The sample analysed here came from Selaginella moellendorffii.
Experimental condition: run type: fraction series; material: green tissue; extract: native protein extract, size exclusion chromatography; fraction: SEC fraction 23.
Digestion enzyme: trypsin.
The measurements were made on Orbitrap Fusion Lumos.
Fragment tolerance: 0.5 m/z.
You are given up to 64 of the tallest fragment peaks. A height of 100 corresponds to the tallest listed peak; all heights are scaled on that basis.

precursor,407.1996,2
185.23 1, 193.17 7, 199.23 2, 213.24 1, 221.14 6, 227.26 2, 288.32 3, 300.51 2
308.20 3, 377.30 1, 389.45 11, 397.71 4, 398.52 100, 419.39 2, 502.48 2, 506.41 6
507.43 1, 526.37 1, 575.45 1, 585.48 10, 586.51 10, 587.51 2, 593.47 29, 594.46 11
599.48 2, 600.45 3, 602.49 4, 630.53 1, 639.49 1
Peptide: GYSSMLR
Confidence: 0.99
Monoisotopic mass: 812.3851 Da
Mass error: -0.5 ppm
Explained intensity: 73%
Backbone bonds with an ion: 4 of 6
Neutral mass: 812.385 Da
Order taken from the database: G1-Y2, L6-R7
Ion assignments: 193.17 a(2), 221.14 b(2), 288.32 y(2), 308.20 b(3), 398.52 precursor-H2O++, 419.39 y(3), 506.41 y(4), 507.43 y(4) isotope, 593.47 y(5), 594.46 y(5) isotope